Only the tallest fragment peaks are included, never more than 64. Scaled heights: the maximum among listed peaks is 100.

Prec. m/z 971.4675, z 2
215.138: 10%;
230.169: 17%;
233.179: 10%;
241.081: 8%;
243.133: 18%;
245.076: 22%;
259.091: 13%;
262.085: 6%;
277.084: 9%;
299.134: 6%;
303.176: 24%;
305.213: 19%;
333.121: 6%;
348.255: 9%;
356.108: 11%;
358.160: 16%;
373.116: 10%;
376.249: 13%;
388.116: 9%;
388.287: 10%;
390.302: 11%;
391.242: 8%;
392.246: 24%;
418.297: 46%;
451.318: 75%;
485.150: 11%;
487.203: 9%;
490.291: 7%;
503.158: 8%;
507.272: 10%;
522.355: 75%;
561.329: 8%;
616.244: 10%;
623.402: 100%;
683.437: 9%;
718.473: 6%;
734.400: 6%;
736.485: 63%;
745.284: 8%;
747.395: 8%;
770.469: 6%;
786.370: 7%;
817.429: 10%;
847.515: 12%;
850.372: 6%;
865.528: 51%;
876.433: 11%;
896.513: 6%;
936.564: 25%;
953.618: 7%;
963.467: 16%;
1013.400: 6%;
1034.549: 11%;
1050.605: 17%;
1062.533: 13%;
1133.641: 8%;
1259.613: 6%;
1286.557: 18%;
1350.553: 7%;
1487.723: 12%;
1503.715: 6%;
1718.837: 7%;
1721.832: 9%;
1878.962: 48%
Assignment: LEDEEEM[+15.9949]NAELTAK[+304.2071]
How sure: 99%
Alternatives: nothing close
Molecular formula: C74[13C]7H133N17[15N]2O33S
Calculated mass: 1940.9209 Da
Precursor mass error: -0.3 ppm
Bond coverage: 12 of 13
Neutral mass: 1940.920 Da
Peak labels:
- 215.138: a_2
- 241.081: EE-H2O internal
- 243.133: b_2
- 245.076: ED internal
- 259.091: EE internal
- 262.085: M[+15.9949]N internal
- 277.084: EM[+15.9949] internal
- 305.213: tag ion
- 333.121: M[+15.9949]NA internal
- 358.160: b_3
- 451.318: y_1
- 487.203: b_4
- 503.158: EDEE internal
- 522.355: y_2
- 616.244: b_5
- 623.402: y_3
- 718.473: y_4-H2O
- 736.485: y_4
- 745.284: b_6
- 847.515: y_5-H2O
- 865.528: y_5
- 936.564: y_6
- 1013.400: b_9-CH4SO
- 1050.605: y_7
- 1133.641: y_8-CH4SO

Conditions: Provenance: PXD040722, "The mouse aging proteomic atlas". Biological source: Mus musculus. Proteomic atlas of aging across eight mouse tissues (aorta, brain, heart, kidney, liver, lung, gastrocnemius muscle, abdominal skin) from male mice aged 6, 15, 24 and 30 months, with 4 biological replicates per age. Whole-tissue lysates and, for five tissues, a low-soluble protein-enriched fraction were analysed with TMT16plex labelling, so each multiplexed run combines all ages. Sample conditions: strain: C57BL/6J; genotype: wild type; mixed in run: ages 6, 15, 24 and 30 months. Digestion enzyme: trypsin. MS instrument: Orbitrap Fusion Lumos.